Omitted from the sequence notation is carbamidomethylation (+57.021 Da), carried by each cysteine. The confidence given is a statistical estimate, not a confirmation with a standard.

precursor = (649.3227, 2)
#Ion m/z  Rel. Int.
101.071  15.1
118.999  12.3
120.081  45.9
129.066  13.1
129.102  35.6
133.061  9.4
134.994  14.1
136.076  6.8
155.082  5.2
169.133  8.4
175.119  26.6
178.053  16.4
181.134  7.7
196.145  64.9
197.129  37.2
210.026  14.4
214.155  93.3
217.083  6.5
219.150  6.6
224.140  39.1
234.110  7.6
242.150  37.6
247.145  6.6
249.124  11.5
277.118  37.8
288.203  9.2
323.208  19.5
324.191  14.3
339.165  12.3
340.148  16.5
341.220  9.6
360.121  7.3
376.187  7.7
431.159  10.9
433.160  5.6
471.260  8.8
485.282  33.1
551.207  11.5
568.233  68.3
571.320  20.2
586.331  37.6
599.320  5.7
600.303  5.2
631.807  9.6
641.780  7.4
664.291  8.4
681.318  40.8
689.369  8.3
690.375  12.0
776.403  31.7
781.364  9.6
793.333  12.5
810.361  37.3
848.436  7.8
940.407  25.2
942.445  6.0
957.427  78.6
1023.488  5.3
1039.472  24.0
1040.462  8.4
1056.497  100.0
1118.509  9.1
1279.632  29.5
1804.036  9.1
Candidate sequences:
1. QIVYGMRGMDK	very likely
PTMs: none
Calculated mass: 1296.6319 Da
Precursor error: -0.8 ppm
From protein: Dynamin N-terminal domain-containing protein (CHLRE_13g569000v5, A0A2K3CZM6)
Location: 307-317
Species: Chlamydomonas reinhardtii
Neutral mass: 1296.631 Da
Marked peaks:
101.071: a1
129.102: y1-H2O
136.076: imm. Y
214.155: a2
224.140: b2-H2O
242.150: b2
323.208: b3-H2O
324.191: b3-NH3
341.220: b3
848.436: b7
940.407: y8-NH3
957.427: y8
1039.472: y9-NH3
1056.497: y9

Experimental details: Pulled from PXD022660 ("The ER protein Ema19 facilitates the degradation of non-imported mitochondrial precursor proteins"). The study's record names Chlamydomonas reinhardtii and Saccharomyces cerevisiae. Sample details: material: cell lysate; medium: full medium with 2% glucose; extract: GFP-Trap co-immunoprecipitation, on-bead tryptic digest. Proteins were digested with trypsin. The instrument used was Q Exactive HF. Fragments with a clear isotope pattern were recalculated as singly charged ions.